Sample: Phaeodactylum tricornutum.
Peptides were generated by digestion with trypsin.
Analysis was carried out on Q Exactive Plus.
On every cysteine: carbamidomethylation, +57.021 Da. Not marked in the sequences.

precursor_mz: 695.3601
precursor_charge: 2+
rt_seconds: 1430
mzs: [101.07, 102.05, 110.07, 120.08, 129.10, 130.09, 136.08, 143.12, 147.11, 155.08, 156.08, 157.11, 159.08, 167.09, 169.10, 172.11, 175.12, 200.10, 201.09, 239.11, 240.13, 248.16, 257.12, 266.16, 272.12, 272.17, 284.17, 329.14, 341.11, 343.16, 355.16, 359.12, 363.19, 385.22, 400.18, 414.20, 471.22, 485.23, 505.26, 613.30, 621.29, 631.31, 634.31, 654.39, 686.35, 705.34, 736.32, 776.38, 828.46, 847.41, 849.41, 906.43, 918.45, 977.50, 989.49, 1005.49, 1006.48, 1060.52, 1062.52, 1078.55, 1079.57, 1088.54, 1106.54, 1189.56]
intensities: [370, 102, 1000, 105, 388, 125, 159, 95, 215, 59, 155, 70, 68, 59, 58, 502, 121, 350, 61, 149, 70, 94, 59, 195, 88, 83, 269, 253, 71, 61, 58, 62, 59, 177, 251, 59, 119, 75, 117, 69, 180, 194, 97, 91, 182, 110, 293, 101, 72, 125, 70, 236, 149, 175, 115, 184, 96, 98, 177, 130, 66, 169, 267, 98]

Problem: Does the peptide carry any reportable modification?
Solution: No, none.

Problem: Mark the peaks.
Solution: 110.07 is imm H, 120.08 is imm F, 129.10 is y1-H2O, 130.09 is y1-NH3, 147.11 is y1, 266.16 is y2-H2O, 284.17 is y2, 385.22 is y3, 613.30 is b11-H2O^2, 621.29 is b5, 654.39 is y6, 686.35 is prec-H2O^2, 736.32 is b6, 849.41 is b7, 906.43 is b8, 977.50 is a9, 1005.49 is b9, 1078.55 is a10, 1088.54 is b10-H2O, 1106.54 is b10

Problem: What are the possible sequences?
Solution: RTFTDDLGVTHK (very strong)

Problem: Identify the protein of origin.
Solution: Uncharacterized protein (PTTT1_LOCUS6327, A0A8J9X1K3), residues 23 to 34.